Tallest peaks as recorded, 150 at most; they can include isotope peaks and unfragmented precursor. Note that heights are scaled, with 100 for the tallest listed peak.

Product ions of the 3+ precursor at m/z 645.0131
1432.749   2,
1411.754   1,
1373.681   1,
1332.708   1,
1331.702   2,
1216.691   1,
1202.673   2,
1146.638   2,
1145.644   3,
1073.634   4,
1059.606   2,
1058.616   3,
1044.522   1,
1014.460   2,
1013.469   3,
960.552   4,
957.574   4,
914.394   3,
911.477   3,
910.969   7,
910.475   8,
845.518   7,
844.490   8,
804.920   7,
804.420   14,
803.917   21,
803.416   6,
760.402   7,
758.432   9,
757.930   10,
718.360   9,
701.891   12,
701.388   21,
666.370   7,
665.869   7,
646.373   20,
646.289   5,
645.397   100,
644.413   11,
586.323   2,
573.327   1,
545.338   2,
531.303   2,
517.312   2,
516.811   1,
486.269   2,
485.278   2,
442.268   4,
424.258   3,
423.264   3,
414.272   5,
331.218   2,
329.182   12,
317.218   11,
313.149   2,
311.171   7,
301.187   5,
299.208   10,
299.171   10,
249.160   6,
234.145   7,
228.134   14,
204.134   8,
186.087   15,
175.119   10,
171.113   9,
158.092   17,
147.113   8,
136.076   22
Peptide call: LGGVSSTEELDIRTLQSK
ID confidence: secure
Modified residues: none
Formula: C81H141N23O31
Share of listed intensity explained: 27%
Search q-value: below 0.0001
Observed mass: 1932.017 Da
Order taken from the database: S6-E8, I12-Q16
Explained peaks: 803.917 y14++ | 804.420 y14++ isotope | 228.134 b3+ | 329.182 int LQS | 171.113 b2+ | 147.113 y1+ | 910.475 y17++ | 760.402 y13++ | 910.969 y17++ isotope | 311.171 int LQS-H2O | 234.145 y2+ | 804.920 y14++ 2nd isotope | 845.518 y7+ | 960.552 y8+ | 1073.634 y9+ | 911.477 y17++ 2nd isotope | 423.264 y7++ | 1202.673 y10+ | 486.269 int DIRT

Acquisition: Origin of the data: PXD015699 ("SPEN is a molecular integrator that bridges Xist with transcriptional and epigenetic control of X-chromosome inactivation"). The sample originates from Mus musculus. Cleaved with trypsin. The mass spectrometer used was Q Exactive HF-X, with HCD as the fragmentation method.